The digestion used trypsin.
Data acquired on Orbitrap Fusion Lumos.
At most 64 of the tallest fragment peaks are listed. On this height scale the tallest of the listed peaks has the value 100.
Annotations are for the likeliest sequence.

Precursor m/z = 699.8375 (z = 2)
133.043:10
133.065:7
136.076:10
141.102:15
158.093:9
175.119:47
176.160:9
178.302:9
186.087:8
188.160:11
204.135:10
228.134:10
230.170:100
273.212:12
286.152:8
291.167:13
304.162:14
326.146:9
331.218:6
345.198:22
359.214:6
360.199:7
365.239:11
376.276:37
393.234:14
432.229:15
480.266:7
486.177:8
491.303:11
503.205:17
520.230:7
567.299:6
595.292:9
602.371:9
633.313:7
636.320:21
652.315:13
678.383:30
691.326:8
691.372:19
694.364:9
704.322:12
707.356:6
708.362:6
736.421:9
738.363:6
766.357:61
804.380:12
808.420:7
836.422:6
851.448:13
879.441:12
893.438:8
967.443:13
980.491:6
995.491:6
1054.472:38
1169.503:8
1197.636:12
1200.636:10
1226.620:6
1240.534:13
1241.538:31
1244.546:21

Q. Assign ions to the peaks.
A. 230.170: cleaved tag | 766.357: b5 | 175.119: y1 | 1054.472: y9 | 345.198: b1 | 503.205: y4-NH3 | 432.229: b2 | 967.443: y8 | 851.448: a6 | 652.315: b4 | 879.441: b6 | 804.380: y7 | 133.043: imm C(cam) | 136.076: imm Y | 595.292: b3 | 158.093: y1-NH3 | 691.326: prec-NH3++ | 286.152: y2-NH3 | 360.199: y3 | 633.313: y5 | 520.230: y4 | 738.363: a5 | 567.299: a3

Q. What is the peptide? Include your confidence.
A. [+229.1629]-DSYGNIC[+57.0215]GQR
Posterior probability: 99%
Could also be: n/a

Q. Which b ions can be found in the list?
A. b1, b2, b3, b4, b5 and b6.

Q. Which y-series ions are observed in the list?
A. y1, y3, y4, y5, y7, y8 and y9.

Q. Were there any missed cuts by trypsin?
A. Zero.